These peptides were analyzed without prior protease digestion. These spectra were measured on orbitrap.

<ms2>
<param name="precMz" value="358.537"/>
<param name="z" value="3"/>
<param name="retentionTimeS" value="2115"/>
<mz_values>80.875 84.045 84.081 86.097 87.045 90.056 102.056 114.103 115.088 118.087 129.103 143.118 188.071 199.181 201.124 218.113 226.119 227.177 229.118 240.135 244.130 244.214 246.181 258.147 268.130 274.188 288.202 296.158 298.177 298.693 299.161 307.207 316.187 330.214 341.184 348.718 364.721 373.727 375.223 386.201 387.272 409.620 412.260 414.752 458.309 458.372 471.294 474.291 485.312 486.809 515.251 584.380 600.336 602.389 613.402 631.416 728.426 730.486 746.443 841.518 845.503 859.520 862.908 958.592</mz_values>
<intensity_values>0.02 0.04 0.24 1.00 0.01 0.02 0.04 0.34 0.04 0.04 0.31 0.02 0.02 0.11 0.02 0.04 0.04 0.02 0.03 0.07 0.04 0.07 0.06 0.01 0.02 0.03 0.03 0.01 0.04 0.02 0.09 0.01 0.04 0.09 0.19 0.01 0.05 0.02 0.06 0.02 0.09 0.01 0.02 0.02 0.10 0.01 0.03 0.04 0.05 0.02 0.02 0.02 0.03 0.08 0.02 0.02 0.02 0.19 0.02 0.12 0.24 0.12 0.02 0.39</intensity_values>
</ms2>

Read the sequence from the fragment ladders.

With a charge of 3+, the precursor at m/z 358.537 amounts to 1072.589 Da as a neutral molecule.

y ladder from the C-terminus, baseline water + proton = 19.018:
y1 118.087: +99.069 = V
y2 274.188: +156.101 = R
y3 387.272: +113.084 = L/I
y4 458.309: +71.037 = A
MH+ exceeds the last y ion by 615.29, corresponding to an unresolved gap

b ladder, read from the N-terminal end, beginning with a proton (1.007):
b2 258.147: +257.140 = a mass that would fit E + K, or R + T
b3 386.201: +128.054 = Q
b4 515.251: +129.050 = E

Across the two ladders, b 515.251 to the complement of y 458.309: 101.04 = T

So far the sequence reads [gap 257.140]QETALRV, with masses in place of the unread parts. Read L as L or I.

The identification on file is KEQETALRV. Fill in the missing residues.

The gap of 257.140 is KE, calculated 257.138.
Whole peptide: calculated 1072.588 Da, measured 1072.589.

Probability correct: 99%
Explained peaks: 84.045 [imm(E-H2O)], 84.081 [imm(K-NH3)], 86.097 [imm(L/I)], 102.056 [imm(E)], 118.087 [y1], 240.135 [b2-H2O], 258.147 [b2], 274.188 [y2], 386.201 [b3], 387.272 [y3], 458.309 [y4], 515.251 [b4]